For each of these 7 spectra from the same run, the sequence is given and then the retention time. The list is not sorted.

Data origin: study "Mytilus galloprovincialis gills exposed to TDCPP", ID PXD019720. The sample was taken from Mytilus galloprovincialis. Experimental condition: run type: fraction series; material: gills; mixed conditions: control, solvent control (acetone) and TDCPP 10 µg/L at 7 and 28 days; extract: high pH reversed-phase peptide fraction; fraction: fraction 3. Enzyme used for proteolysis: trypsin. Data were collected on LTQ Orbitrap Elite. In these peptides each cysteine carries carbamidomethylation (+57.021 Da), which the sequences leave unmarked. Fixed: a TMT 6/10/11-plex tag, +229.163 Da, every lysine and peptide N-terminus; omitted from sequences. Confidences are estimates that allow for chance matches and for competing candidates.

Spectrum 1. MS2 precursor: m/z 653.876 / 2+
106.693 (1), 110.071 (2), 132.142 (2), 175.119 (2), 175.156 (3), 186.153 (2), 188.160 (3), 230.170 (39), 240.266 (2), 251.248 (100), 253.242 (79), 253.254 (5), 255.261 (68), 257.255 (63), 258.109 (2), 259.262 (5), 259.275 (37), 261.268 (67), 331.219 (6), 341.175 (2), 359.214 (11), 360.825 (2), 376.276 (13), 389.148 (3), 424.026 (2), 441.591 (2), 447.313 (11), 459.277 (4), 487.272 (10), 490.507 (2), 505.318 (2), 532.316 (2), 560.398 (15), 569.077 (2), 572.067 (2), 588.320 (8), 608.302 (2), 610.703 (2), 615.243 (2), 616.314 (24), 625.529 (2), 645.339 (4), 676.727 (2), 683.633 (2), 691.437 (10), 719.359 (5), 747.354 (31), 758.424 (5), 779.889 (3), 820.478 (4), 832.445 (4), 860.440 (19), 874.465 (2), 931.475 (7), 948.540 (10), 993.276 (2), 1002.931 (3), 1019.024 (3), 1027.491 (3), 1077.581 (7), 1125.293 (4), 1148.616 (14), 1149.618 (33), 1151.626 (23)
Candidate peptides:
1. EQEMLAK, 0.99
Peak identities:
  376.276 y1
  447.313 y2
  560.398 y3
  691.437 y4
  820.478 y5
  948.540 y6
  359.214 b1
  487.272 b2
  616.314 b3
  747.354 b4
  860.440 b5
  931.475 b6
  331.219 a1
  459.277 a2
  588.320 a3
  719.359 a4
  832.445 a5
  389.148 internal QEM
  230.170 whole tag
Retention time: 85.7 min

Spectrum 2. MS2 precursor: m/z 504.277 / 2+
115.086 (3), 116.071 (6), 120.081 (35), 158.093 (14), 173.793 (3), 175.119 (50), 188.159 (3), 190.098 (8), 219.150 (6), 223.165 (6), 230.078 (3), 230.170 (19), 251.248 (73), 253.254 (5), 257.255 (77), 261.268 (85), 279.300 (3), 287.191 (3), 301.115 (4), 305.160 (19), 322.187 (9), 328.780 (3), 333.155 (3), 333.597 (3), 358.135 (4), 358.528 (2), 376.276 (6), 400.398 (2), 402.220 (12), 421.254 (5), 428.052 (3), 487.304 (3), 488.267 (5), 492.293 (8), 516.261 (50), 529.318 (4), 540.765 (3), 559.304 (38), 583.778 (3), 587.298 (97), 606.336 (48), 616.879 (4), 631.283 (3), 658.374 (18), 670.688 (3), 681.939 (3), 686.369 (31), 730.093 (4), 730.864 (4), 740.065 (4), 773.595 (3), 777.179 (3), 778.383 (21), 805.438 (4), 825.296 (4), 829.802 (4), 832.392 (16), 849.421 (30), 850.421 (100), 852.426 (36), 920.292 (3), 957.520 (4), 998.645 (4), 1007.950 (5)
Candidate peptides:
1. GDNAVFR, 0.99
Peak identities:
  175.119 y1
  322.187 y2
  421.254 y3
  492.293 y4
  606.336 y5
  287.191 b1
  402.220 b2
  516.261 b3
  587.298 b4
  686.369 b5
  158.093 y1-17
  305.160 y2-17
  488.267 a3
  559.304 a4
  658.374 a5
  301.115 internal DNA
  120.081 immonium F
  230.170 whole tag
Retention time: 59.8 min

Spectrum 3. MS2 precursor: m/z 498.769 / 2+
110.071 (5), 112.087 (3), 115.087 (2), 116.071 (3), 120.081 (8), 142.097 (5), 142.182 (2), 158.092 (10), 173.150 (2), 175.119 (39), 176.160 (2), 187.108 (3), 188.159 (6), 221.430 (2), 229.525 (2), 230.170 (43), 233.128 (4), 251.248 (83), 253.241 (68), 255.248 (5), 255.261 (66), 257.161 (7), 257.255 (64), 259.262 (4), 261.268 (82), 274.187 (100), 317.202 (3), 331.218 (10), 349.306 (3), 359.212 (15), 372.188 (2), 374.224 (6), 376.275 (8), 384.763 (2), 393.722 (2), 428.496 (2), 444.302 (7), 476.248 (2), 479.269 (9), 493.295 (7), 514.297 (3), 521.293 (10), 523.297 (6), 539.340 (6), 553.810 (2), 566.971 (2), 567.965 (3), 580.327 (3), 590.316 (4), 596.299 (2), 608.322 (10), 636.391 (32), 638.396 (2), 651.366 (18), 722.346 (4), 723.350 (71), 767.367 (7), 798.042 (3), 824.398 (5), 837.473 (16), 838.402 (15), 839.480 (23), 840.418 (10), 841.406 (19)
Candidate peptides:
1. SGFSDVR, 0.95
Peak identities:
  175.119 y1
  274.187 y2
  476.248 y4
  317.202 b1
  374.224 b2
  521.293 b3
  608.322 b4
  723.350 b5
  158.092 y1-17
  257.161 y2-17
  372.188 y3-17
  590.316 b4-18
  493.295 a3
  580.327 a4
  112.087 immonium R-17
  120.081 immonium F
  230.170 whole tag
Retention time: 55.6 min

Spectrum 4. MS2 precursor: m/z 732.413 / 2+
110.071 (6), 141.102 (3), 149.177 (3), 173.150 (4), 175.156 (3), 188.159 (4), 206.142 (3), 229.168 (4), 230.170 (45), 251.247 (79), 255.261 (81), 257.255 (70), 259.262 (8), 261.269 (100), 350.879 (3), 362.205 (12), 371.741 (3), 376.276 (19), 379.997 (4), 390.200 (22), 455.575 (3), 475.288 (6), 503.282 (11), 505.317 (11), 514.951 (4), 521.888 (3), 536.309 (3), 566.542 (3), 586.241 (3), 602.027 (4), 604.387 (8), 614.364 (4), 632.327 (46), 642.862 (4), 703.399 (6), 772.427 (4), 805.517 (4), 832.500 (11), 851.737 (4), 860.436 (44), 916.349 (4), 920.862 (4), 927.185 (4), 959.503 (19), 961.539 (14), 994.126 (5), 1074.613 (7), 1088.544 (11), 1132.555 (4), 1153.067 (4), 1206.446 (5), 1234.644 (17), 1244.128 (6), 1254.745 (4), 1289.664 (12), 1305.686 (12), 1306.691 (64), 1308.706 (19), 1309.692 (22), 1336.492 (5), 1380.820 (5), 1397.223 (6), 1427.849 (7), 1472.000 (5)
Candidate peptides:
1. CLEVEVEK, 0.99
Peak identities:
  376.276 y1
  505.317 y2
  604.387 y3
  832.500 y5
  961.539 y6
  1074.613 y7
  390.200 b1
  503.282 b2
  632.327 b3
  860.436 b5
  959.503 b6
  1088.544 b7
  362.205 a1
  475.288 a2
  230.170 whole tag
Retention time: 110.9 min

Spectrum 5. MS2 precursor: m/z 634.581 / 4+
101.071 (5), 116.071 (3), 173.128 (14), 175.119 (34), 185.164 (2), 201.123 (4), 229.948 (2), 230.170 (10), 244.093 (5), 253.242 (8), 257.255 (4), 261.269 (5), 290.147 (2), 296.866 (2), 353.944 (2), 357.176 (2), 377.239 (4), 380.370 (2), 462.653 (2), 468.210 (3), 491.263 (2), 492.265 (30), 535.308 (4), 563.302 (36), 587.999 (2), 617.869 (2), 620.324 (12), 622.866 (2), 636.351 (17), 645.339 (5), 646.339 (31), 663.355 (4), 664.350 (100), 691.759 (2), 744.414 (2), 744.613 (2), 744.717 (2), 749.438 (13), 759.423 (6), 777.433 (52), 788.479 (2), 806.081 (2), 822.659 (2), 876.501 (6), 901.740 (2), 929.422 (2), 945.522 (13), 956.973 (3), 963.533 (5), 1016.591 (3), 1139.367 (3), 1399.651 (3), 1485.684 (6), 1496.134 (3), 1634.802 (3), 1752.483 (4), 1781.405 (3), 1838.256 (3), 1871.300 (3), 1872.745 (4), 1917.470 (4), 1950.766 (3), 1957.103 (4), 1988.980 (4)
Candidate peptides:
1. FDATLVSLQDQLEDERRDR, 0.99
Peak identities:
  175.119 y1
  290.147 y2
  377.239 b1
  492.265 b2
  563.302 b3
  664.350 b4
  777.433 b5
  876.501 b6
  963.533 b7
  646.339 b4-18
  759.423 b5-18
  945.522 b7-18
  535.308 a3
  636.351 a4
  749.438 a5
  173.128 internal SL-28
  201.123 internal SL
  244.093 internal QD
  357.176 internal LQD
  101.071 immonium Q
  230.170 whole tag
Retention time: 154.1 min

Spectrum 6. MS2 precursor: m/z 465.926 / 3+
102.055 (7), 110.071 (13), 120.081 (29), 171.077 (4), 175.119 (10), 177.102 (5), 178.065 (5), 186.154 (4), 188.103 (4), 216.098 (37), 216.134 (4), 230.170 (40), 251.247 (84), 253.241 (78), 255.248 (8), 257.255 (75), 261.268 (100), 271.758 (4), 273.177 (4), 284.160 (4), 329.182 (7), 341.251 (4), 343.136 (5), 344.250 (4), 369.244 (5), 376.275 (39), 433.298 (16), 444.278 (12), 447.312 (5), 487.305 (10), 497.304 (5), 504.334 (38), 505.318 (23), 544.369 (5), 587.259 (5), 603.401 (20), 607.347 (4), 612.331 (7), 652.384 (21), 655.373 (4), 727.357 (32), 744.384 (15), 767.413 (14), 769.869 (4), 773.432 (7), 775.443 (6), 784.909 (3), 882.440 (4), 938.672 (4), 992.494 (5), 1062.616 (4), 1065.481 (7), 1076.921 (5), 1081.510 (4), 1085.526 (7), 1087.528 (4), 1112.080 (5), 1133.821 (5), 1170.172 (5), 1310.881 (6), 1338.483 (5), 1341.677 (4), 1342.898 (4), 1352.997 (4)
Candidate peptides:
1. RQDDFEK, 0.99
Peak identities:
  376.275 y1
  505.318 y2
  652.384 y3
  767.413 y4
  882.440 y5
  744.384 b4
  487.305 y2-18
  992.494 y6-18
  497.304 b2-17
  612.331 b3-17
  727.357 b4-17
  102.055 immonium E
  120.081 immonium F
  230.170 whole tag
Retention time: 51.6 min

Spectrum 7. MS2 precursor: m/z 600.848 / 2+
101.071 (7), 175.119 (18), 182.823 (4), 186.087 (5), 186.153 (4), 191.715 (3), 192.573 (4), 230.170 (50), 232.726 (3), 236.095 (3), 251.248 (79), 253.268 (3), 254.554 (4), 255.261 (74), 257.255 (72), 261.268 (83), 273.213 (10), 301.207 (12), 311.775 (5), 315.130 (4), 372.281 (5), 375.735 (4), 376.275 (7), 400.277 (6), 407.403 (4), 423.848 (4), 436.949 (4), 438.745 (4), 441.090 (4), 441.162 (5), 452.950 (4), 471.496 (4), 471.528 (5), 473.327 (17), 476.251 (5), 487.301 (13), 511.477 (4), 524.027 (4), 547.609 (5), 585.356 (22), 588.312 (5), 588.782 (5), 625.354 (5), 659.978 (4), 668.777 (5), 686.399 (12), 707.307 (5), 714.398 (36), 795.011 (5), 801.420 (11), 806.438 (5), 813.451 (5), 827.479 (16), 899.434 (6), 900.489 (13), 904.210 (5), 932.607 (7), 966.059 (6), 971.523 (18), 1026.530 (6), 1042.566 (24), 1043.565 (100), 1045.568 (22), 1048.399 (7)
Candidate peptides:
1. AVGQELQAR, 0.99
Peak identities:
  175.119 y1
  487.301 y4
  801.420 y7
  900.489 y8
  301.207 b1
  400.277 b2
  585.356 b4
  714.398 b5
  827.479 b6
  273.213 a1
  372.281 a2
  686.399 a5
  101.071 immonium Q
  230.170 whole tag
Retention time: 61.0 min